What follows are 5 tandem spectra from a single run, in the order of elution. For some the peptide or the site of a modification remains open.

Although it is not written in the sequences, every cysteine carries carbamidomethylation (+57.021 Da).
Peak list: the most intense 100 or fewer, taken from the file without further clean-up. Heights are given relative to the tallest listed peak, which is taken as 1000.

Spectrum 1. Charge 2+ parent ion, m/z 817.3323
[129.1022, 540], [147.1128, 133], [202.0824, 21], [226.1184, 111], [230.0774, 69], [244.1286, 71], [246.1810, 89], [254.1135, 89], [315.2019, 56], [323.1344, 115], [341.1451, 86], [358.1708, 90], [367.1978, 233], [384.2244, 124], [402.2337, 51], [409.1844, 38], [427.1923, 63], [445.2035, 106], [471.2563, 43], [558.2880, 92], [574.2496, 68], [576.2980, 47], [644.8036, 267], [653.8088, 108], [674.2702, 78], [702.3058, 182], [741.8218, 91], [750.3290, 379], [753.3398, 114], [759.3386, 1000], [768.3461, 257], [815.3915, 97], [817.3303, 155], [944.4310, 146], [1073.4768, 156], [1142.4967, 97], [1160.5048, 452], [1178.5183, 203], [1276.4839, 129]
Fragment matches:
147.1128  y1 +K
246.1810  y2 +V
674.2702  y6
1276.4839  y11
230.0774  b2 +ND
358.1708  b3 +K
445.2035  b4 +S
574.2496  b5 +E
129.1022  y1-18
315.2019  y3-98
402.2337  y4-98
576.2980  y6-98
1178.5183  y11-98
653.8088  y12-98^2+
341.1451  b3-17
427.1923  b4-18
202.0824  a2
768.3461  parent-98^2+
817.3303  parent^2+
Peptide call: NDKSEEEQSSSS[+79.9663]VK [0.65] / NDKSEEEQSSS[+79.9663]SVK [0.20] / NDKSEEEQSS[+79.9663]SSVK [0.05]
The peaks do not settle the modification site.
Source protein: Heterogeneous nuclear ribonucleoproteins C1/C2 (HNRNPC, P07910)
Protein positions: 230-243
Protein's organism: Homo sapiens

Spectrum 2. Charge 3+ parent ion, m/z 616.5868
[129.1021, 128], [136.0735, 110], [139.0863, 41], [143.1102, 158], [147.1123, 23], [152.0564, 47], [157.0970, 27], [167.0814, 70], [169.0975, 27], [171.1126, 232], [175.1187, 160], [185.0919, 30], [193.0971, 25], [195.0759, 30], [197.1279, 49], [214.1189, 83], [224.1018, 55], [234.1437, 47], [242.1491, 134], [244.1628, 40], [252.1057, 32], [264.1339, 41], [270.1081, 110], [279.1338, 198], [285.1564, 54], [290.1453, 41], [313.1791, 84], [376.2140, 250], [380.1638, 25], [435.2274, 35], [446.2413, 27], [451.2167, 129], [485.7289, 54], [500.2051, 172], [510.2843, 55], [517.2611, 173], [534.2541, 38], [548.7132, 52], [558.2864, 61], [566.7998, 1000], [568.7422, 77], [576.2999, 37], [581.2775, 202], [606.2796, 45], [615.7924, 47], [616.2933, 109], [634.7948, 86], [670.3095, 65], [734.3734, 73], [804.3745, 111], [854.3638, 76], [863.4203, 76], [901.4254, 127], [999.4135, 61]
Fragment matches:
175.1187  y1 +R
290.1453  y2 +D
581.2775  y5 +PGH
500.2051  y9^2+
171.1126  b2 +VA
242.1491  b3 +A
804.3745  y8-98
901.4254  y9-98
451.2167  y9-98^2+
214.1189  internal AAA
285.1564  internal AAAA
Peptide call: VAAAAGSGPS[+79.9663]PPGS[+79.9663]PGHDR [0.60] / VAAAAGS[+79.9663]GPSPPGS[+79.9663]PGHDR [0.30]
The peaks do not settle the modification site.
Source protein: Phosphatidylinositol 4-kinase type 2-alpha (PI4K2A, Q9BTU6)
Protein positions: 38-56
Protein's organism: Homo sapiens

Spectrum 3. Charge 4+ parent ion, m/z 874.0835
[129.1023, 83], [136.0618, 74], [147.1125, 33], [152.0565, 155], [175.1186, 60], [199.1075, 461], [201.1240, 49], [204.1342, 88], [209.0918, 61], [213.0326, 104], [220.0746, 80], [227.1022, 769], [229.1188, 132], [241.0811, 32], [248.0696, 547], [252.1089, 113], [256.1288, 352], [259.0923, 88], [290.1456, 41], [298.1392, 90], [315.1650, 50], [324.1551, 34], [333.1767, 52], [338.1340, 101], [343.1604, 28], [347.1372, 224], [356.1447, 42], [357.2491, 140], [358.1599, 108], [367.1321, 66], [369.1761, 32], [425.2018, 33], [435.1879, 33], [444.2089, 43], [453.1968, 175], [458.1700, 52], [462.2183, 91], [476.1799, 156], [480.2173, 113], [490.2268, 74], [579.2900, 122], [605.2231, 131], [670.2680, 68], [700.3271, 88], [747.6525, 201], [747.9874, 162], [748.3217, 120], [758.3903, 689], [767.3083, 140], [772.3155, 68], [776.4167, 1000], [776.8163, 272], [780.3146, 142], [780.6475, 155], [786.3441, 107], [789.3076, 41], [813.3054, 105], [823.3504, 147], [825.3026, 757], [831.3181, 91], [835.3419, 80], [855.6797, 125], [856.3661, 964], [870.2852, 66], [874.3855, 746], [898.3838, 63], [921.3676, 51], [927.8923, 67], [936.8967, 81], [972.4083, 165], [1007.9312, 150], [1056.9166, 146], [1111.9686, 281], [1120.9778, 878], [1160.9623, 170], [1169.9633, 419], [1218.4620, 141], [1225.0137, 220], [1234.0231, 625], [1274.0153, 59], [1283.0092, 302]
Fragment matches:
147.1125  y1 +K
204.1342  y2 +G
333.1767  y3 +E
462.2183  y4 +E
248.0696  b2 +SC
347.1372  b3 +V
476.1799  b4 +E
605.2231  b5 +E
831.3181  b7 +PE
129.1023  y1-18
315.1650  y3-18
444.2089  y4-18
870.2852  y8-98
835.3419  y16-98^2+
921.3676  y18-98^2+
1056.9166  y21-98^2+
1169.9633  y23-98^2+
1283.0092  y25-98^2+
458.1700  b4-18
813.3054  b7-18
220.0746  a2
Peptide call: SCVEEPEPEPEAAEGDGDKKGNAEGS[+79.9663]S[+79.9663]DEEGK [0.90]
Theoretical neutral mass: 3492.3073 Da
Mass error: -0.7 ppm
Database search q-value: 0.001
Source protein: Hepatoma-derived growth factor (HDGF, P51858)
Protein positions: 107-138
Protein's organism: Homo sapiens

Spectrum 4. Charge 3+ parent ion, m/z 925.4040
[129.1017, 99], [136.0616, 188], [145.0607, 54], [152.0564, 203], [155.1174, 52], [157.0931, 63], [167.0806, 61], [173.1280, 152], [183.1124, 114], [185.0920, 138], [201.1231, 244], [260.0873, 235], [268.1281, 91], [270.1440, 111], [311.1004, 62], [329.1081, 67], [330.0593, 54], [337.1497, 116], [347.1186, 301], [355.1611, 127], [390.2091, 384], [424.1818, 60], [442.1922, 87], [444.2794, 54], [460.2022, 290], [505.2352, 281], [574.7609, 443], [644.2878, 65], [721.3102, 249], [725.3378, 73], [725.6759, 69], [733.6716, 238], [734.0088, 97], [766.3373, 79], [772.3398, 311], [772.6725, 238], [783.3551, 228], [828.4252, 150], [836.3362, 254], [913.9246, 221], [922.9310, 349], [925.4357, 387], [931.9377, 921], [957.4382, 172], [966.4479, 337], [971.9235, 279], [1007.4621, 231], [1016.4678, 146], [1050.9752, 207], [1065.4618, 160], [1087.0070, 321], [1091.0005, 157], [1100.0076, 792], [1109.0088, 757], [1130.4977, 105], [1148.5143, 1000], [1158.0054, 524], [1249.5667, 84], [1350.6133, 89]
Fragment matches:
390.2091  y3 +QSR
505.2352  y4 +D
721.3102  y6 +TD
836.3362  y7 +D
1148.5143  y10 +PSK
574.7609  y10^2+
1249.5667  y11 +T
1350.6133  y12 +T
783.3551  y14^2+ +SQ
931.9377  y17^2+ +PSL
1158.0054  y21^2+
201.1231  b2 +LS
460.2022  b5 +SGD
644.2878  b7 +PS
1130.4977  y10-18
922.9310  y17-18^2+
966.4479  y18-98^2+
1109.0088  y21-98^2+
183.1124  b2-18
270.1440  b3-18
442.1922  b5-18
173.1280  a2
145.0607  internal SG
167.0806  internal PS-18
185.0920  internal PS
260.0873  internal SGD
347.1186  internal SSGD
Peptide call: LSSGDPSTS[+79.9663]PSLSQTTPSKDTDDQSR [0.55] / LSSGDPSTSPS[+79.9663]LSQTTPSKDTDDQSR [0.40]
The peaks do not settle the modification site.
Source protein: Protein phosphatase EYA3 (EYA3, Q99504)
Protein positions: 254-279
Protein's organism: Homo sapiens

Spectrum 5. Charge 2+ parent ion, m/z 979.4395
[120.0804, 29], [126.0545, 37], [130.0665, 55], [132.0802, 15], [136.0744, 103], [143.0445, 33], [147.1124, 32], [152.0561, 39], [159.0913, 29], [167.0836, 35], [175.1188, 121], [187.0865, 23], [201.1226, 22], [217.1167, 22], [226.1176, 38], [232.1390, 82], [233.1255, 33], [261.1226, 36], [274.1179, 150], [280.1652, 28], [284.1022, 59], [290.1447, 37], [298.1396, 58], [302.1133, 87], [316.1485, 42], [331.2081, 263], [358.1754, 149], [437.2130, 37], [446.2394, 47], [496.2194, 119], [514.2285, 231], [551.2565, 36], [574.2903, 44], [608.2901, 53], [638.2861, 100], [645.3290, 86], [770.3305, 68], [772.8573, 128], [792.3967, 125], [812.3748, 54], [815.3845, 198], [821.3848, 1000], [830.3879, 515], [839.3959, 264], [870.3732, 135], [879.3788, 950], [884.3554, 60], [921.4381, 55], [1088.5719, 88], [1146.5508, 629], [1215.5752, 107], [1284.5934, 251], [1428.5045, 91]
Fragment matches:
175.1188  y1 +R
232.1390  y2 +G
331.2081  y3 +V
446.2394  y4 +D
574.2903  y5 +Q
792.3967  y7 +FA
921.4381  y8 +E
1146.5508  y10 +PQ
879.3788  y15^2+
201.1226  b2 +LS
645.3290  b6
608.2901  y11-98^2+
830.3879  y15-98^2+
870.3732  y15-18^2+
280.1652  b3-18
1215.5752  b11-98
226.1176  internal PQ
233.1255  internal PY-28
261.1226  internal PY
358.1754  internal PPY
120.0804  immonium F
136.0744  immonium Y
Peptide call: LSPPYSS[+79.9663]PQEFAQDVGR [0.99]
Theoretical neutral mass: 1956.8619 Da
Mass error: +1.3 ppm
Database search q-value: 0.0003
Source protein: Transcription intermediary factor 1-beta (TRIM28, Q13263)
Protein positions: 751-767
Protein's organism: Homo sapiens

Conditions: Taxonomy: Homo sapiens. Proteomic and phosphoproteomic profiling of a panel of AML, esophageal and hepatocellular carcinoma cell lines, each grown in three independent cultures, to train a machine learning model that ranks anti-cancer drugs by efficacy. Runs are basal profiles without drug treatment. Digest: trypsin. Instrument used: Q Exactive Plus.